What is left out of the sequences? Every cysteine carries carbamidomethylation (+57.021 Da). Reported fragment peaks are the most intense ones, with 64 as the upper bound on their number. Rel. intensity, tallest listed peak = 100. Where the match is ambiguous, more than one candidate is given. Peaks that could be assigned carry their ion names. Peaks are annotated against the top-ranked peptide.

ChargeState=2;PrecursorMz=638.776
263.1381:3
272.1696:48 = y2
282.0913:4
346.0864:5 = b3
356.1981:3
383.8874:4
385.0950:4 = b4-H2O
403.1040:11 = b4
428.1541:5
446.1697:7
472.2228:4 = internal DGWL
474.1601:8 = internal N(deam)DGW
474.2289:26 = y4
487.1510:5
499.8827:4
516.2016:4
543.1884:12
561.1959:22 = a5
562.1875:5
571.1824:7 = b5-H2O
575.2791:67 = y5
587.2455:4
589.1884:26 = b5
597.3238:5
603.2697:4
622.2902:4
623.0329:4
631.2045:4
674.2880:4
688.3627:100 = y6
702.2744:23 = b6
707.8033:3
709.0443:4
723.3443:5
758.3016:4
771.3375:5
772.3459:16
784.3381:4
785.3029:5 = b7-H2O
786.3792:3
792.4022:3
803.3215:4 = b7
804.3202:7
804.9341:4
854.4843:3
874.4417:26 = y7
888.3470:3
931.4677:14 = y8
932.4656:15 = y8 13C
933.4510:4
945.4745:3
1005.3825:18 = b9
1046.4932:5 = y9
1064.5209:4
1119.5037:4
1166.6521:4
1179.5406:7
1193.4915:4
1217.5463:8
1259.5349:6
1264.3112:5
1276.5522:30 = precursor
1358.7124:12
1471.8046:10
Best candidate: DN(deam)DGWLTSDPR
Probability: 98%
Monoisotopic mass: 1275.5368 Da
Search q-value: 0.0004
Protein: Fibrinogen beta chain (FGB, P02675)
Location: 411-421

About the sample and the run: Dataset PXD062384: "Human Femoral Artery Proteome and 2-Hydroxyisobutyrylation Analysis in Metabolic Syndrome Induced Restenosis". The analysed material came from Homo sapiens. Peptides were generated by digestion with trypsin. MS instrument: timsTOF Pro. Note that fragments of known charge are reported as if singly charged.